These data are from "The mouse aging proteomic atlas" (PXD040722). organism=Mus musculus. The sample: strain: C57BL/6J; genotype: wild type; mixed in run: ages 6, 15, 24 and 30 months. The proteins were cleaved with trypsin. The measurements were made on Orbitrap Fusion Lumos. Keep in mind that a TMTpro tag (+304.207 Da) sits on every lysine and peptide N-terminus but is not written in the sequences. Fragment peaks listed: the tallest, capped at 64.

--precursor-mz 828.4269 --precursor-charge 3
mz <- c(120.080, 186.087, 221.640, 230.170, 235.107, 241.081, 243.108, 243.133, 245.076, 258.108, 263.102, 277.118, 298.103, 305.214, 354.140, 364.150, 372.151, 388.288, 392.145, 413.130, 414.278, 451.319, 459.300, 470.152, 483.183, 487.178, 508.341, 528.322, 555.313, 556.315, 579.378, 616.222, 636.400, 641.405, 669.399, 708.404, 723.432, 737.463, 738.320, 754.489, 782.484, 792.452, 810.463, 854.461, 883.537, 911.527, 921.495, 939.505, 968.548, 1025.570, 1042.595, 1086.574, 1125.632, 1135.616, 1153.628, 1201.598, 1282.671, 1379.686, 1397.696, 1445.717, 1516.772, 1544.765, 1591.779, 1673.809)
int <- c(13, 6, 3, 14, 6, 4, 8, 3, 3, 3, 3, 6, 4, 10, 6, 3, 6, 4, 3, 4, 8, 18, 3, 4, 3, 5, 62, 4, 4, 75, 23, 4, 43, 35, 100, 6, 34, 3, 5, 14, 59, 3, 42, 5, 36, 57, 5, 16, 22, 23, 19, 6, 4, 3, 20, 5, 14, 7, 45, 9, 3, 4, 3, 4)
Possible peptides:
- HNLLEGGQEDFESSGAGK, 99%
Formula: C94[13C]14H169N25[15N]4O37
Calculated monoisotopic mass: 2482.2585 Da
Backbone bonds with an ion: 17 of 17
From protein: Keratin, type I cytoskeletal 9 (KRT9, P35527)
Position in protein: 455-472
Specificity: one end was not made by the enzyme
Peak assignments: 120.080 = imm. F, 186.087 = int GQ, 221.640 = b1²⁺, 235.107 = int DF-CO, 243.108 = int GGQ, 243.133 = int LE, 245.076 = int ED, 258.108 = int QE, 263.102 = int DF, 277.118 = int FE, 305.214 = intact tag, 364.150 = int FES, 372.151 = int EGGQ, 392.145 = int EDF, 414.278 = a1, 451.319 = y1, 508.341 = y2, 528.322 = a2, 556.315 = b2, 579.378 = y3, 636.400 = y4, 641.405 = a3, 669.399 = b3, 723.432 = y5, 754.489 = a4, 782.484 = b4, 792.452 = y6-H2O, 810.463 = y6, 883.537 = a5, 911.527 = b5, 921.495 = y7-H2O, 939.505 = y7, 968.548 = b6, 1025.570 = b7, 1086.574 = y8, 1125.632 = a8, 1135.616 = b8-H2O, 1153.628 = b8, 1201.598 = y9, 1282.671 = b9, 1379.686 = b10-H2O, 1397.696 = b10, 1516.772 = a11, 1544.765 = b11, 1673.809 = b12